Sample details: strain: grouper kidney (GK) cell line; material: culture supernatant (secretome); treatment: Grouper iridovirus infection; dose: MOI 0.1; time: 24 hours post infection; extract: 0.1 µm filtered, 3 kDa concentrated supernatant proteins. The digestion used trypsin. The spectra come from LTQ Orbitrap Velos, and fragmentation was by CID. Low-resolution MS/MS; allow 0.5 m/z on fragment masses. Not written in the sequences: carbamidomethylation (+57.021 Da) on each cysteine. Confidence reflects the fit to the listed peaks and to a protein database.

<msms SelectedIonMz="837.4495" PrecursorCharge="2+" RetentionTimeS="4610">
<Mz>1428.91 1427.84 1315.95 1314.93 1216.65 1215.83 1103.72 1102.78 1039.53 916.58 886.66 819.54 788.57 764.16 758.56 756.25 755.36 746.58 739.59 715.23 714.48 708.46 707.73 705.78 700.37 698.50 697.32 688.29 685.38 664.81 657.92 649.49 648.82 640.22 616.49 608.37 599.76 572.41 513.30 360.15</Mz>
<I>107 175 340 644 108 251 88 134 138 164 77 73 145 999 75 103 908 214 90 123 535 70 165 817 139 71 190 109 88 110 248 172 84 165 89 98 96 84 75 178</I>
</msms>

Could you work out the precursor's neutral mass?
The calculation (m/z − 1.00728) × 2 returns 1672.884 Da.

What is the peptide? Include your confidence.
{"TAKTNNSAQWLVLVE": 0.99}

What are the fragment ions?
764.16 (b14^2), 705.78 (b13-18^2), 1314.93 (b12), 714.48 (b13^2), 1315.95 (b12 iso1), 1215.83 (b11), 360.15 (y3), 1427.84 (b13), 916.58 (b9), 788.57 (b8), 700.37 (b7-17), 1102.78 (b10), 1216.65 (b11 iso1), 1428.91 (b13 iso1), 1103.72 (b10 iso1), 572.41 (y5), 886.66 (y7), 758.56 (y6)

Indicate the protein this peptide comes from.
Fibroblast growth factor 22 (GIV78, Q5GAD8), residues 138 to 152.